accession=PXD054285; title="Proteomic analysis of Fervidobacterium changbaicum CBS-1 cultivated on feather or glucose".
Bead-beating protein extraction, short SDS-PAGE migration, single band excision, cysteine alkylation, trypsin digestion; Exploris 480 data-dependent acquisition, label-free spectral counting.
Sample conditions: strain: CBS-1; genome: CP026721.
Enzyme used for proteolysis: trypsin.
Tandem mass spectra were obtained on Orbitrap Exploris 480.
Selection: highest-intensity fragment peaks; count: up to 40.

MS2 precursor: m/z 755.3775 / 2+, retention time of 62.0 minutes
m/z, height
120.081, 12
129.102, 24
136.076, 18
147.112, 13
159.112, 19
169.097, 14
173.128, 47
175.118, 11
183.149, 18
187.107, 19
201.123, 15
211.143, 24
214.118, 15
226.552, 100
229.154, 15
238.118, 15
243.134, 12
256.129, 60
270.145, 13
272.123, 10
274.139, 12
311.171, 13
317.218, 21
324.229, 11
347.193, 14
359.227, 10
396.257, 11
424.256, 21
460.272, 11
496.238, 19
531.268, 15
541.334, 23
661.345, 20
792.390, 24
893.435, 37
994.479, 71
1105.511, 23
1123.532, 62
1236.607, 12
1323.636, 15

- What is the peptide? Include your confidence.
  VSSIETTMNSLAEK
Est. probability: 99%
Next best: nothing close

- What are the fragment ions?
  {"y9": 994.479, "y10": 1123.532, "b3-H2O": 256.129, "SI-CO internal": 173.128, "y8": 893.435, "y7": 792.390, "y1-H2O": 129.102, "y10-H2O": 1105.511, "y6": 661.345, "a2": 159.112, "b2": 187.107, "y12": 1323.636, "SI internal": 201.123, "y3": 347.193, "b2-H2O": 169.097, "y1": 147.112, "y11": 1236.607, "IE internal": 243.134, "b3": 274.139, "y4": 460.272}

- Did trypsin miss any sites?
  Missed cleavages: none.

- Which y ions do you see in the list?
  y1, y3, y4, y6, y7, y8, y9, y10, y11 and y12.